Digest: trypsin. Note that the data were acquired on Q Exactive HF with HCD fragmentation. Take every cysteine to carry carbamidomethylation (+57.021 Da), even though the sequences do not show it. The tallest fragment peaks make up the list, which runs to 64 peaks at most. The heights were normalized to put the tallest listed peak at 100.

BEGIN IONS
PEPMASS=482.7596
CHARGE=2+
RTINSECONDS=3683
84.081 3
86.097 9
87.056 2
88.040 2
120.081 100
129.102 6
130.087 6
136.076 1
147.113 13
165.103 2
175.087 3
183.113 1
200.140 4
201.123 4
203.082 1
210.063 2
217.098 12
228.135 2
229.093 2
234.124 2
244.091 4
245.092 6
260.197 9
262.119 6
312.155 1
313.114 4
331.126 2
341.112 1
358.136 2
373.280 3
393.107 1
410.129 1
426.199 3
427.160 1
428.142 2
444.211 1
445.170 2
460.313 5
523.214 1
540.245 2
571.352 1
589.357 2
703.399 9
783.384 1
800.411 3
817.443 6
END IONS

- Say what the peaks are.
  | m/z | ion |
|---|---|
| 147.113 | y(1)+ |
| 260.197 | y(2)+ |
| 373.280 | y(3)+ |
| 460.313 | y(4)+ |
| 589.357 | y(5)+ |
| 703.399 | y(6)+ |
| 817.443 | y(7)+ |
| 262.119 | b(2)+ |
| 129.102 | y(1)-H2O+ |
| 130.087 | y(1)-NH3+ |
| 800.411 | y(7)-NH3+ |
| 245.092 | b(2)-NH3+ |
| 234.124 | a(2)+ |
| 183.113 | int. SL-H2O |
| 201.123 | int. SL |
| 229.093 | int. NN |
| 244.091 | int. NE |
| 313.114 | int. NES-H2O |
| 331.126 | int. NES |
| 358.136 | int. NNE |
| 444.211 | int. NESL |
| 445.170 | int. NNES |
| 84.081 | K-NH3 immonium |
| 86.097 | L/I immonium |
| 87.056 | N immonium |
| 120.081 | F immonium |

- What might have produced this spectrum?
  - FNNESLLK [0.99]

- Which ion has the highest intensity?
  It is F immonium at m/z 120.081: the immonium ion of phenylalanine.

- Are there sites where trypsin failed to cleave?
  None present.